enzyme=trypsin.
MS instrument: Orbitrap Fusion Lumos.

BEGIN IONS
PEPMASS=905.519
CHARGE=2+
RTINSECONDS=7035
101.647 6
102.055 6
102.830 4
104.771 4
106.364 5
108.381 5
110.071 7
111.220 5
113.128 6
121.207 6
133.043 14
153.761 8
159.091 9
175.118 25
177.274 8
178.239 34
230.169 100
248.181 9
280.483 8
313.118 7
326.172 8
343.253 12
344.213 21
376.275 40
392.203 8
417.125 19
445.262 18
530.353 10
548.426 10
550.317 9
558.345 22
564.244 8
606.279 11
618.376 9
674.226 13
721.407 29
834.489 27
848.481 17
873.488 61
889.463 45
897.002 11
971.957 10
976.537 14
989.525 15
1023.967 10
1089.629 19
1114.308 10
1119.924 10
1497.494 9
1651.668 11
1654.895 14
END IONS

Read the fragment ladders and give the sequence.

A precursor at m/z 905.519 with charge 2+ means a neutral mass of 1809.023 Da.

y ladder from the C-terminus, baseline water + proton = 19.018:
y1 376.275: +357.257 = K(+229.16)
y ion 848.481: +472.206 = a gap, not read here
y ion 976.537: +128.056 = Q
y ion 1089.629: +113.092 = L/I
What is left from the last y ion to MH+: 720.40 = a gap, not read here

b ladder from the N-terminus, baseline proton = 1.007:
b1 344.213: +343.206 = N with the terminal +229.16
b2 445.262: +101.049 = T
b3 558.345: +113.083 = L/I
b4 721.407: +163.062 = Y
b5 834.489: +113.082 = L/I

So far the sequence reads (tmt)-NTLYLQ<472.206>K(tmt), with masses in place of the unread parts. Leu and Ile weigh the same, so both are written L.

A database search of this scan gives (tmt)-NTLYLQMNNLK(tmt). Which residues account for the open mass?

472.206 = MNNL (calculated 472.210)
Peptide mass: 1809.022 Da (calculated).

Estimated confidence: high
Labelled peaks: 230.169: cleaved tag; 376.275: y1+; 721.407: b4+; 834.489: b5+; 558.345: b3+; 344.213: b1+; 1089.629: y7+; 445.262: b2+; 848.481: y5+; 976.537: y6+; 897.002: parent-NH3++; 530.353: a3+